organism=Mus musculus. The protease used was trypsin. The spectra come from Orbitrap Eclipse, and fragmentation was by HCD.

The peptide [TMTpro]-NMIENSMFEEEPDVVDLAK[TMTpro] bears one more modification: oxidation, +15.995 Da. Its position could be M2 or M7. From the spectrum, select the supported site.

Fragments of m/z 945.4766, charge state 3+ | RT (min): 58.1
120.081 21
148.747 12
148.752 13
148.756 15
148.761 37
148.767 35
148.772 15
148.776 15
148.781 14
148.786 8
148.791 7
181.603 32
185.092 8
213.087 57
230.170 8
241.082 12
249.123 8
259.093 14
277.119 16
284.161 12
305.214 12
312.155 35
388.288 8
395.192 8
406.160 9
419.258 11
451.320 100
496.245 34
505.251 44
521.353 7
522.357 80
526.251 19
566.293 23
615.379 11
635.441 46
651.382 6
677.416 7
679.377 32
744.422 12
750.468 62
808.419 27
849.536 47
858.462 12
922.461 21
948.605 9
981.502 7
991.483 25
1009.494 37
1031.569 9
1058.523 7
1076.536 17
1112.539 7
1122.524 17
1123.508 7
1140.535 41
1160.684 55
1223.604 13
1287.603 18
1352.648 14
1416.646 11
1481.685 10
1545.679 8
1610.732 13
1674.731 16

The location is M2: [TMTpro]-NM[Oxidation]IENSMFEEEPDVVDLAK[TMTpro]. The ion evidence from b3 at 679.377, b4 at 808.419 and b6 at 1009.494 matches a modified M2 and not a modification on M7.

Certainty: 99%
Matched peaks:
- y1, 451.32
- y2, 522.36
- y3, 635.44
- y4, 750.47
- y5, 849.54
- y6, 948.61
- y8, 1160.68
- b1, 419.26
- b2, 566.29
- b3, 679.38
- b4, 808.42
- b5, 922.46
- b6, 1009.49
- b7, 1140.54
- b8, 1287.60
- b9, 1416.65
- b10, 1545.68
- b11, 1674.73
- b3-CH4SO, 615.38
- b4-CH4SO, 744.42
- b5-CH4SO, 858.46
- b6-H2O, 991.48
- b7-CH4SO, 1076.54
- b7-H2O, 1122.52
- b7-NH3, 1123.51
- b8-CH4SO, 1223.60
- b9-CH4SO, 1352.65
- b10-CH4SO, 1481.69
- b11-CH4SO, 1610.73
- a3, 651.38
- a6, 981.50
- a7, 1112.54
- int(PD-CO), 185.09
- int(PD), 213.09
- int(EE-H2O), 241.08
- int(FE-CO), 249.12
- int(EE), 259.09
- int(FE), 277.12
- int(PDV), 312.16
- int(FEE), 406.16
- int(PDVVD), 526.25
- F immonium, 120.08
- whole tag, 305.21